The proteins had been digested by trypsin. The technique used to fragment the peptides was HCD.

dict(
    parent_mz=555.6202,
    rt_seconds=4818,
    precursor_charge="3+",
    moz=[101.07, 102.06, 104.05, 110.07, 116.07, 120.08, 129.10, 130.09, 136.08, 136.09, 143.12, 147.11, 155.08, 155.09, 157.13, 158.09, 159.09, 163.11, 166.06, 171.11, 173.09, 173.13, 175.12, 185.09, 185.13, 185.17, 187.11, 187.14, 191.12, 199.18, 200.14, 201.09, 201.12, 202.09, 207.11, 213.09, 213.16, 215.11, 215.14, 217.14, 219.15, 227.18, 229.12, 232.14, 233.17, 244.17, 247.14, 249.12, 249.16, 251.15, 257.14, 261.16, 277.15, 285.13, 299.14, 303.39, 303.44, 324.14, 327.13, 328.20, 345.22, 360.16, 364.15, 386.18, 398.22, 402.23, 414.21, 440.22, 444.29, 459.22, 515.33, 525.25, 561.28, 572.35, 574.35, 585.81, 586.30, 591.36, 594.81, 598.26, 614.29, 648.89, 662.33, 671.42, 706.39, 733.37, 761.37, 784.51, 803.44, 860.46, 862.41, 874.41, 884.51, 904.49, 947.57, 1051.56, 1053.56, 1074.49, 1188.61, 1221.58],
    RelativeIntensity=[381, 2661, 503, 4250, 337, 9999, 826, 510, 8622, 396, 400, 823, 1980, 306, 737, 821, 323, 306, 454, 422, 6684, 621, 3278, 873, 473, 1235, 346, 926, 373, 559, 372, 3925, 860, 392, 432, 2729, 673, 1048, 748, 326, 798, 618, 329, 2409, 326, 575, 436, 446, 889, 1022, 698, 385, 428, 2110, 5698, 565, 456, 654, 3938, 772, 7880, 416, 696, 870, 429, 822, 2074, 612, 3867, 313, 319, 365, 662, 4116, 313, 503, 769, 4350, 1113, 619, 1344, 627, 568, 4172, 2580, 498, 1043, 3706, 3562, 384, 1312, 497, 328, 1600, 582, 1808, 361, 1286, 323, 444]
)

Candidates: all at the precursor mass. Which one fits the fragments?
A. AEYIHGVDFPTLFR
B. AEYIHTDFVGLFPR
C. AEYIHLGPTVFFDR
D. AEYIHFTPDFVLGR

Option: D; peptide: AEYIHFTPDFVLGR.

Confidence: 99%
Ions assigned:
102.06	imm E
110.07	imm H
120.08	imm F
136.08	imm Y
143.12	int. LG-CO
158.09	y1-NH3
171.11	int. LG
173.09	a2
175.12	y1
185.09	int. PD-CO
185.17	int. VL-CO
201.09	b2
213.09	int. PD
213.16	int. VL
215.11	y2-NH3
219.15	int. FV-CO
232.14	y2
247.14	int. FV
249.12	int. FT
249.16	int. YI-CO
251.15	int. IH
257.14	int. HF-CO
277.15	int. YI
285.13	int. HF
328.20	y3-NH3
345.22	y3
360.16	int. PDF
364.15	b3
386.18	int. HFT
398.22	int. IHF
402.23	y7++
414.21	int. YIH
444.29	y4
459.22	b4-H2O
561.28	int. YIHF
585.81	y10-H2O++
586.30	y10-NH3++
591.36	y5
594.81	y10++
614.29	b5
706.39	y6
761.37	b6
803.44	y7
862.41	b7
904.49	y8
1051.56	y9
1074.49	b9
1188.61	y10
Probably co-isolated: YYIVGLQVR [z=2] - b2 327.13, b3 440.22, y4 515.33, y5 572.35, y6 671.42, y7 784.51, y8 947.57